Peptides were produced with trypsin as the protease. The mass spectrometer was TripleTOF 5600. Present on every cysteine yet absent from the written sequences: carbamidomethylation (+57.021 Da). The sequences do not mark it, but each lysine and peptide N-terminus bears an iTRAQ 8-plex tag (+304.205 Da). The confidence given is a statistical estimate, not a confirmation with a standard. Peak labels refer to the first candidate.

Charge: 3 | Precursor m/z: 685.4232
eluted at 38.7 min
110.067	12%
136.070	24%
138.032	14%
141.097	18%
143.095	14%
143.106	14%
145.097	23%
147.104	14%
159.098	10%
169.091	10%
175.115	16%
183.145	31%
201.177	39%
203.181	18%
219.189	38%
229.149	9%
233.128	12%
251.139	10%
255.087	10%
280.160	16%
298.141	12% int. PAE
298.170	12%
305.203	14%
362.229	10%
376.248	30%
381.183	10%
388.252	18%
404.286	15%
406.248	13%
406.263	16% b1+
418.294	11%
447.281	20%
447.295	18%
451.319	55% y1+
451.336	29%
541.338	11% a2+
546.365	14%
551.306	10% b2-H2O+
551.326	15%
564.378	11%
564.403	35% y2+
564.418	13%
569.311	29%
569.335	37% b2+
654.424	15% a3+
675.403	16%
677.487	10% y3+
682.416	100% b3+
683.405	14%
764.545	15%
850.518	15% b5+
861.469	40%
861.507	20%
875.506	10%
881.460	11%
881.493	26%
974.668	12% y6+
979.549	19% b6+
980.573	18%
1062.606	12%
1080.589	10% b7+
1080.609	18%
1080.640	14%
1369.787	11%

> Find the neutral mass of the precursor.
2053.248 Da, found by subtracting 1.00728 from the m/z and multiplying the difference by 3.

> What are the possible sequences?
TYLPAETPISLLK, probability 99%

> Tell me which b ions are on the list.
b1, b2, b3, b5, b6 and b7.